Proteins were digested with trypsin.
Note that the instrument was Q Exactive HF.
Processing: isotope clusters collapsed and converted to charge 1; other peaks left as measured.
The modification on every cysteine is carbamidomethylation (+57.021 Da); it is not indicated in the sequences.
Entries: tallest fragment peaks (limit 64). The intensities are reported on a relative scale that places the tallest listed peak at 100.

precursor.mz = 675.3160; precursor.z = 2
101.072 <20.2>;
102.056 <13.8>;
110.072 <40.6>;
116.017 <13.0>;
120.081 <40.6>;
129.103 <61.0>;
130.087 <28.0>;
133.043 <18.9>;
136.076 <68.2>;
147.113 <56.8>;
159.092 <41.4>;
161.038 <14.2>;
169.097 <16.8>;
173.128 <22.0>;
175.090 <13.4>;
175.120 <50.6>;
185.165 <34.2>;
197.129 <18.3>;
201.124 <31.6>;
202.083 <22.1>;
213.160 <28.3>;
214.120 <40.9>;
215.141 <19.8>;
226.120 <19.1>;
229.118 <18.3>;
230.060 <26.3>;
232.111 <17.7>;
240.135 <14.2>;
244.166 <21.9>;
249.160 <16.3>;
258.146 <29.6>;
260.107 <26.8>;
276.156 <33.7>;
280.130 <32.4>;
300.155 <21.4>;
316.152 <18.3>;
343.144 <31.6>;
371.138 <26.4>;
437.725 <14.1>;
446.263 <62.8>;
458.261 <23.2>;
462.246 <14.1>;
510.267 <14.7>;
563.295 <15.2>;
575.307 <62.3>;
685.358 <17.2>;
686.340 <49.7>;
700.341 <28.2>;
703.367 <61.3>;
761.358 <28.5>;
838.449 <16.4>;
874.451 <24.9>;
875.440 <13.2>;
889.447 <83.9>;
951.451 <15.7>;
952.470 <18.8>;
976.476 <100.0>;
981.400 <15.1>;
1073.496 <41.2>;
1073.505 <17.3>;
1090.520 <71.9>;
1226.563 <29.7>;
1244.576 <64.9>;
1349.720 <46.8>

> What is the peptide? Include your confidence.
CVNSWQEGLEK - firm

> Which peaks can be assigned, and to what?
| m/z | ion |
|---|---|
| 101.072 | immonium Q |
| 102.056 | immonium E |
| 129.103 | y1-H2O+ |
| 130.087 | y1-NH3+ |
| 133.043 | a1+ |
| 147.113 | y1+ |
| 159.092 | immonium W |
| 232.111 | a2+ |
| 258.146 | y2-H2O+ |
| 260.107 | b2+ |
| 276.156 | y2+ |
| 300.155 | EGL internal |
| 446.263 | y4+ |
| 575.307 | y5+ |
| 685.358 | y6-H2O+ |
| 686.340 | y6-NH3+ |
| 703.367 | y6+ |
| 889.447 | y7+ |
| 976.476 | y8+ |
| 1073.496 | y9-NH3+ |
| 1090.520 | y9+ |

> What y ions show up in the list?
y1, y2, y4, y5, y6, y7, y8 and y9.